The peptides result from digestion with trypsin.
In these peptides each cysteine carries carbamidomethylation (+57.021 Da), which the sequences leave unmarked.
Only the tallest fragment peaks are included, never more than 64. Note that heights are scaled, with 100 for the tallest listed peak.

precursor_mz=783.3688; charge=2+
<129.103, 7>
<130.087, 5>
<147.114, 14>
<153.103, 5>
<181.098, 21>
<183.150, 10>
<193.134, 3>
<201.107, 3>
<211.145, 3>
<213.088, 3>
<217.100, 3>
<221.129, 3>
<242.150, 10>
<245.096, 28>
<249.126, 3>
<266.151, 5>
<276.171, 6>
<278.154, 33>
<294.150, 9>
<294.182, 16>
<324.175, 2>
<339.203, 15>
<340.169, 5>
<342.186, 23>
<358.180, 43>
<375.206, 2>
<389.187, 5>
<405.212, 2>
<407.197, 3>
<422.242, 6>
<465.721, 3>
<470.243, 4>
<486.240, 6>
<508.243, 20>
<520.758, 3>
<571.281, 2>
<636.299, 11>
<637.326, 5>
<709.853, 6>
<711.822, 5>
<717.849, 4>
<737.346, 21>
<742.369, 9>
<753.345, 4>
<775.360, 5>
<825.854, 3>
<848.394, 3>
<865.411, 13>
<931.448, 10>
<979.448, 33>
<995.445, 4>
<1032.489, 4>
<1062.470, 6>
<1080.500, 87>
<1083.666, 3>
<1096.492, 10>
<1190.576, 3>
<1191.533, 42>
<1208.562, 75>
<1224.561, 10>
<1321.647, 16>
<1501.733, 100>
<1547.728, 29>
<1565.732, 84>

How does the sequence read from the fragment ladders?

Precursor (2+) at m/z 783.3688: neutral mass 1564.723 Da.

y ladder from the C-terminus, baseline water + proton = 19.018:
y1 147.114: +128.096 = K
y2 278.154: +131.040 = M
y3 407.197: +129.043 = E
y4 508.243: +101.046 = T
y5 636.299: +128.056 = Q
y6 737.346: +101.047 = T
y7 865.411: +128.065 = Q
y8 979.448: +114.037 = N
y9 1080.500: +101.052 = T
y10 1208.562: +128.062 = Q
y11 1321.647: +113.085 = L/I
The last y ion falls 244.08 short of MH+, which corresponds to possibly D + E, or M(+15.99) + P (order not shown)

b-ion ladder, read starting at the N-terminus, from a single proton (1.007):
b2 245.096: +244.089 = possibly D + E, or M(+15.99) + P (order not shown)
b3 358.180: +113.084 = L/I
b4 486.240: +128.060 = Q

The steps fix [gap 244.089]LQTNQTQTEMK, where a mass stands for residues that they leave open. Each L may be isoleucine.

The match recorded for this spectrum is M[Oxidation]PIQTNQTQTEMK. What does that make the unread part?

244.089 Da is M[Oxidation]P, whose residues add up to 244.088.
Total: 1564.723 Da calculated, 1564.723 Da from the precursor.

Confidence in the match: high, 99%
Interpreted peaks: 1080.500 [y9] | 1565.732 [precursor] | 1208.562 [y10] | 358.180 [b3] | 1191.533 [y10-NH3] | 979.448 [y8] | 278.154 [y2] | 245.096 [b2] | 181.098 [b2-CH4SO] | 737.346 [y6] | 508.243 [y4] | 294.182 [b3-CH4SO] | 1321.647 [y11] | 339.203 [internal-PIQ] | 147.114 [y1] | 865.411 [y7] | 636.299 [y5] | 183.150 [internal-PI-CO] | 242.150 [internal-IQ] | 129.103 [y1-H2O] | 709.853 [y12++] | 486.240 [b4] | 422.242 [b4-CH4SO] | 389.187 [y3-H2O] | 130.087 [y1-NH3] | 340.169 [b3-H2O] | 217.100 [a2] | 407.197 [y3] | 211.145 [internal-PI]